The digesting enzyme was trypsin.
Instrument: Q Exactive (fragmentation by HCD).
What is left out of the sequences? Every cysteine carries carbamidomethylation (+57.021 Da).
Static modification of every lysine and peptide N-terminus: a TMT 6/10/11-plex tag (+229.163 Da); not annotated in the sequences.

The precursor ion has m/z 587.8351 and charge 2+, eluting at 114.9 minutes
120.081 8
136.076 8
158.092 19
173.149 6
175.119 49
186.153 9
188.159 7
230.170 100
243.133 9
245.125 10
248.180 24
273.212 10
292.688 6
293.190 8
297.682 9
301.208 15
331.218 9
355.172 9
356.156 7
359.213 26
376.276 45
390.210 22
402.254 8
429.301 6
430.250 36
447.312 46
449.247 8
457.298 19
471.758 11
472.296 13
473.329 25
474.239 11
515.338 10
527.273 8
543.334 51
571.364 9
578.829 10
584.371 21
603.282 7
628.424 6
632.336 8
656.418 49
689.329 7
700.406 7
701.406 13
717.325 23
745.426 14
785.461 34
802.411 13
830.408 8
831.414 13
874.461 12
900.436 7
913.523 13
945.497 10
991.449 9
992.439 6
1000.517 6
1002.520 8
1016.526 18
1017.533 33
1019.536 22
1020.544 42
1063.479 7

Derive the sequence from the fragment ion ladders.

A precursor at m/z 587.8351 with charge 2+ means a neutral mass of 1173.656 Da.

y series, read from the C-terminus, starting from water plus a proton (19.018):
y1 175.119: +156.101 = R
y3 390.210: +215.091 = a gap that fits N + T, or Q + S (order open)
y5 632.336: +242.126 = a gap that fits E + L/I (order open)
y6 745.426: +113.090 = L/I
y7 874.461: +129.035 = E
From the last y ion up to MH+: 300.20 = A with the terminal +229.16

The b-ion series, read from the N-terminus, with a start of 1.007 (one proton):
b1 301.208: +300.201 = A with the terminal +229.16
b2 430.250: +129.042 = E
b3 543.334: +113.084 = L/I
b4 656.418: +113.084 = L/I
b5 785.461: +129.043 = E
b6 913.523: +128.062 = Q
MH+ minus water minus the last b ion: 243.13 = a gap that fits R + S (order open)

The complement of y 175.119 lies 87.03 from b 913.523: S

For the matched peptide, AELLEQSR, the calculated mass is 1173.656 Da. The ladders do not distinguish L from I.

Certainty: confident, 99%
Interpreted peaks: 158.092 -> y1-NH3, 175.119 -> y1, 230.170 -> intact tag, 245.125 -> y2-NH3, 273.212 -> a1, 301.208 -> b1, 390.210 -> y3, 402.254 -> a2, 430.250 -> b2, 515.338 -> a3, 543.334 -> b3, 578.829 -> prec-H2O^2+, 628.424 -> a4, 632.336 -> y5, 656.418 -> b4, 745.426 -> y6, 785.461 -> b5, 874.461 -> y7, 913.523 -> b6